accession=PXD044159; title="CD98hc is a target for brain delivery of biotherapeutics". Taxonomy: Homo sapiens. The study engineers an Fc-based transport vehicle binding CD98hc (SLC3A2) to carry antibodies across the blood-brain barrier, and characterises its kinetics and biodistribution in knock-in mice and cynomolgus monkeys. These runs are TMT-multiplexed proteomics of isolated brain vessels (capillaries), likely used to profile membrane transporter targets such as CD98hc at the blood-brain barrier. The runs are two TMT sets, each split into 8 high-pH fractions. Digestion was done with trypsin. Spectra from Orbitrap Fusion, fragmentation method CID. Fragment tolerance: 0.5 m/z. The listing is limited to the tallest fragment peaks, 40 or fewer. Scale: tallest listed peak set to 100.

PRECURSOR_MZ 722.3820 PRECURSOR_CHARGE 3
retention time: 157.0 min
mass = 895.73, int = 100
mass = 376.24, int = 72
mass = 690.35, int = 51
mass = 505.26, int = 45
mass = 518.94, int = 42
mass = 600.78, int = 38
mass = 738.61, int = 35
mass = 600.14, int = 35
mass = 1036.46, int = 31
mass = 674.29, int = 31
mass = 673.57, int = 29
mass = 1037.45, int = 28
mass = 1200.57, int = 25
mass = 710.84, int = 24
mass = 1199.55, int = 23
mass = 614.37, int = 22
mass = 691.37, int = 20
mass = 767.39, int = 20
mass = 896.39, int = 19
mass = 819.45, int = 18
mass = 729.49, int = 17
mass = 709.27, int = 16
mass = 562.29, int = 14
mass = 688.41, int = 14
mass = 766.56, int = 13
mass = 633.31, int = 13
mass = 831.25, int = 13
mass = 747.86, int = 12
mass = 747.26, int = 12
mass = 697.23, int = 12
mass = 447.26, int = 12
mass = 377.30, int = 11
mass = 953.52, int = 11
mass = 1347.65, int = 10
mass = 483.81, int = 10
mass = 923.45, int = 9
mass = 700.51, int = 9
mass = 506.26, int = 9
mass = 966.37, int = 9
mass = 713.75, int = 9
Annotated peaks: [(376.24, "y1"), (505.26, "y2"), (633.31, "y3"), (690.35, "y4"), (819.45, "y5"), (966.37, "y6"), (483.81, "y6++"), (923.45, "b6"), (1036.46, "b7"), (518.94, "b7++"), (1199.55, "b8"), (600.78, "b8++"), (674.29, "b9++"), (738.61, "b10++"), (895.73, "b13++"), (729.49, "b10-H2O++"), (377.30, "y1 isotope"), (506.26, "y2 isotope"), (691.37, "y4 isotope")]
Peptide call: [TMT6plex]-WSGYSLLYFEGQEK[TMT6plex] (prob. 99%)
Modifications: a TMT 6/10/11-plex tag on the N-terminus and a TMT 6/10/11-plex tag on K14; Formula: C97[13C]8H151N19[15N]2O28; Error: -0.2 ppm; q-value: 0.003